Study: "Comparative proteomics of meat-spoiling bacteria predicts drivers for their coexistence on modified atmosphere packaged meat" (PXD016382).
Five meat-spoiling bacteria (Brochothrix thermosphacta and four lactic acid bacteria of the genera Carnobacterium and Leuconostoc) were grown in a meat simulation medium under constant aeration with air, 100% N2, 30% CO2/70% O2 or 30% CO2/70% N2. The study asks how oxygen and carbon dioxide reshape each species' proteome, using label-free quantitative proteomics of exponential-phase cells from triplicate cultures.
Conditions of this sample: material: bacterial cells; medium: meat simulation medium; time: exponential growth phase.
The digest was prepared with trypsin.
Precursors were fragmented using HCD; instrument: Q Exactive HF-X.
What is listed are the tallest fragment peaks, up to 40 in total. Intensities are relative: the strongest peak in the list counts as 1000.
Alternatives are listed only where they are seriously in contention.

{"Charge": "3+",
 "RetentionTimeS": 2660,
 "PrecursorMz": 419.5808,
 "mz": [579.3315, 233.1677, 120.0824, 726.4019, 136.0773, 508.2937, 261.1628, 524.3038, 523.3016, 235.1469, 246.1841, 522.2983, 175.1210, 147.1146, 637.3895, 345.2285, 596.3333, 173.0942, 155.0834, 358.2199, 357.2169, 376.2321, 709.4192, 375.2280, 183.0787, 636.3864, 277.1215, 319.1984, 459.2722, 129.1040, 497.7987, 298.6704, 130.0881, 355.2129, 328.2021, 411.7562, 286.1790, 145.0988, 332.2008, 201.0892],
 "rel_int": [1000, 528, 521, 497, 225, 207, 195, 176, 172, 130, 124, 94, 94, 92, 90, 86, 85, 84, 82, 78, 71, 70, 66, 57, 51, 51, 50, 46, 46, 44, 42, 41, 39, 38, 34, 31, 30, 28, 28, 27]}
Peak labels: 175.1210 = y1, 345.2285 = y3, 459.2722 = y4, 596.3333 = y5, 298.6704 = y5++, 709.4192 = y6, 355.2129 = y6++, 411.7562 = y7++, 497.7987 = y9++, 328.2021 = y3-NH3, 235.1469 = a2, 136.0773 = imm(Y)
Possible sequences:
- YVTAILHNIGR, probability 99%
Calculated mass: 1255.7037 Da | Precursor error: +13.4 ppm | Backbone bonds with an ion: 7 of 10 | Measured neutral mass: 1255.721 Da | Stretches of unproven order: Y1-V2, T3-A4, I9-G10
Likely interfering peptide: IFAYGIR [z=2] - 261.1628 = b2, 332.2008 = b3, 508.2937 = y4, 579.3315 = y5, 726.4019 = y6